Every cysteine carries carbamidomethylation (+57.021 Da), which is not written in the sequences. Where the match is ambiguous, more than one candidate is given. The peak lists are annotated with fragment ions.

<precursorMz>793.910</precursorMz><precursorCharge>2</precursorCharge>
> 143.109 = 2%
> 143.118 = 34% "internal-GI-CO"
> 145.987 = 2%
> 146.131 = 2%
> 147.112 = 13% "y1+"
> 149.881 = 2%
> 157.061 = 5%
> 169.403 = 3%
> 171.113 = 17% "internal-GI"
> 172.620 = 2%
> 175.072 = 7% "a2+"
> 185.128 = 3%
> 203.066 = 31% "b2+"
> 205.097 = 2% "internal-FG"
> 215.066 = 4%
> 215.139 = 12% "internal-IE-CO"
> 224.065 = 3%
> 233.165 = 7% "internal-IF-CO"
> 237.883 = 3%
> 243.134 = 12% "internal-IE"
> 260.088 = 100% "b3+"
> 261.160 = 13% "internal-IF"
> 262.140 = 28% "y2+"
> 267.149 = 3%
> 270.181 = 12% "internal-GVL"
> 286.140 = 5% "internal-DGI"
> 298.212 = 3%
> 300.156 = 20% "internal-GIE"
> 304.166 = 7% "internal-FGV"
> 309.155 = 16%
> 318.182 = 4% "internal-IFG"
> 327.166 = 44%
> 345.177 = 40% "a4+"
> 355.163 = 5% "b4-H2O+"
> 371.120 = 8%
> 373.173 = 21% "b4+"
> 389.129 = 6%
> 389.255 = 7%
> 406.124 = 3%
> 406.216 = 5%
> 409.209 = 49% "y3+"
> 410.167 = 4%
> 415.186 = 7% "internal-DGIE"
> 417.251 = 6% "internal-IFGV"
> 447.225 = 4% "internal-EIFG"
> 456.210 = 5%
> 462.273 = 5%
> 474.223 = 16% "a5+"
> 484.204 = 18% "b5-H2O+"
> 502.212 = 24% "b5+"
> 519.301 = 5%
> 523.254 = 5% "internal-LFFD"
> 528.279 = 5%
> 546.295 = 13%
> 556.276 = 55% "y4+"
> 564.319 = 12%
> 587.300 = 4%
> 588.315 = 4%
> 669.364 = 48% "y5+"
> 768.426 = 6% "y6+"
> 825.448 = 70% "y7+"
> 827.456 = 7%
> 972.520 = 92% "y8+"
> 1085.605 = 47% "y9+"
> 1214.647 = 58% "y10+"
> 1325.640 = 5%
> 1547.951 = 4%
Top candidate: SDGIEIFGVLFFDK
Conf.: 99%
Other contenders: none
Modified residues: none | Calculated monoisotopic mass: 1585.8028 Da | Share of listed intensity explained: 82% | Backbone bonds with an ion: 12 of 13 | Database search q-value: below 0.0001 | Source protein: Uncharacterized protein (Bd2680, Q6MJT8) | Position in protein: 1455-1468 | Taxon: Bdellovibrio bacteriovorus | Measured neutral mass: 1585.805 Da

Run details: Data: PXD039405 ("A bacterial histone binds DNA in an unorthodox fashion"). Conditions of this sample: organism: Bdellovibrio bacteriovorus; material: cells; extract: whole cell extract; method: Q Exactive, HCD, 120 min gradient. Proteins were cut into peptides with trypsin. MS/MS fragmentation: HCD.